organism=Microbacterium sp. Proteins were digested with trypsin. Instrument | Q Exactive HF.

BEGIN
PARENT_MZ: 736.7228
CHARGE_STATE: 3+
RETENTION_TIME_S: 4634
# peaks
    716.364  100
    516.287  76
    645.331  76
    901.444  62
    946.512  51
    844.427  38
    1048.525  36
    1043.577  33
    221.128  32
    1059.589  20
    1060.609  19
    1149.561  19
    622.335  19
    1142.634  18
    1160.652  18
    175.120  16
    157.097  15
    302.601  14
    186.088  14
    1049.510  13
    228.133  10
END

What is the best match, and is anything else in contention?
VGAGLSHPNILTFGQAEGANVR
Match confidence: 99%

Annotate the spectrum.
b2 157.10, y1 175.12, internal GQ 186.09, b3 228.13, y5 516.29, b7 622.34, y6 645.33, y7 716.36, y8 844.43, y9 901.44, b10 946.51, y10 1048.53, b11 1059.59, b12-H2O 1142.63, y11 1149.56, b12 1160.65

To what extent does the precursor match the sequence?
m/z (calc) = 736.7222; error = +0.8 ppm.

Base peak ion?
Peak m/z 716.364 -> y7: the last 7 residues (AEGANVR), charge 1+.

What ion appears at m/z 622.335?
Peak m/z 622.335 -> b7: the first 7 residues (VGAGLSH), charge 1+.